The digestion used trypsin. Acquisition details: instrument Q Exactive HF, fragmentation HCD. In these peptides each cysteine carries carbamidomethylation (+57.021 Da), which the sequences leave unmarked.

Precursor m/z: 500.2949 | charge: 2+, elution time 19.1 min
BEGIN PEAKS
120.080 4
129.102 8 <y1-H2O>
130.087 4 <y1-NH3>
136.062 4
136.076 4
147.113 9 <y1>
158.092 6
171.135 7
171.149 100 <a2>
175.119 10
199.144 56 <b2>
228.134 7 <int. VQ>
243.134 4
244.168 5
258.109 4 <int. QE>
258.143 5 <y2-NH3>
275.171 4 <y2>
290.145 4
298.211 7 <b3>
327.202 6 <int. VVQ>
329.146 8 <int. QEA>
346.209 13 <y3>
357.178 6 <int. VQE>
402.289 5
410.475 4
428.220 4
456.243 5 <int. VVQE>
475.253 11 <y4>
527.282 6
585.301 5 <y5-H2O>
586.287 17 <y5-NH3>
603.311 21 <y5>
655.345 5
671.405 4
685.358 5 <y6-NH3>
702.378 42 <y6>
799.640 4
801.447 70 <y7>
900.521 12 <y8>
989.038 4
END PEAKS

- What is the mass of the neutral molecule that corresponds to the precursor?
  Taking the proton mass 1.00728 off the m/z and then multiplying by 2 gives 998.575 Da.

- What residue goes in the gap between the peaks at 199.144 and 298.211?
  Spacing 99.067 -> valine (V), residue mass 99.068.

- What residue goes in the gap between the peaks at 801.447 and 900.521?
  Gap: 99.074 | Match: valine (V) | Residue mass: 99.068

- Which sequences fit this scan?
  #1 VVVVQEAQK - almost certain, 99%

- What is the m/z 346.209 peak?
  The signal at m/z 346.209 corresponds to y3, namely the last 3 residues (AQK), charge 1+.

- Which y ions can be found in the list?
  y1, y2, y3, y4, y5, y6, y7 and y8.